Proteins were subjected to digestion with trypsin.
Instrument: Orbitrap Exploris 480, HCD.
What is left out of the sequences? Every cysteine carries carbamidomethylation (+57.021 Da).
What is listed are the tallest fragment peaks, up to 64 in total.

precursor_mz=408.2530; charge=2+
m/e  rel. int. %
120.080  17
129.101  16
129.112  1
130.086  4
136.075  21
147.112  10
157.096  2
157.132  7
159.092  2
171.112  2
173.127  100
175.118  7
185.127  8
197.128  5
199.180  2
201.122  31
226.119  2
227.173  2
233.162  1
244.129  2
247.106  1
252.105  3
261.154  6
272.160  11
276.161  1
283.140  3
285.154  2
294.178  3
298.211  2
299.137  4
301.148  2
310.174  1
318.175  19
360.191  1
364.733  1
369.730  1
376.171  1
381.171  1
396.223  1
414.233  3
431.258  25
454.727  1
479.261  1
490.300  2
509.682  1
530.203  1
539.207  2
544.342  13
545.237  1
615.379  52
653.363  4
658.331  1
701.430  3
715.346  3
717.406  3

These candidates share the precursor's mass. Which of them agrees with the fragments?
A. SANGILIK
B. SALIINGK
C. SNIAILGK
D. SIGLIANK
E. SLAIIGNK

E, which is SLAIIGNK.

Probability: 99%
Assignments: 173.127: a2 | 615.379: y6 | 201.122: b2 | 431.258: y4 | 318.175: y3 | 129.101: y1-H2O | 544.342: y5 | 272.160: b3 | 147.112: y1 | 185.127: int(LA) | 157.132: int(LA-CO) | 261.154: y2 | 130.086: y1-NH3 | 414.233: y4-NH3 | 244.129: y2-NH3 | 199.180: int(II-CO) | 285.154: int(IGN) | 301.148: y3-NH3 | 171.112: int(IG) | 298.211: int(LAI) | 227.173: int(II) | 364.733: y7 2+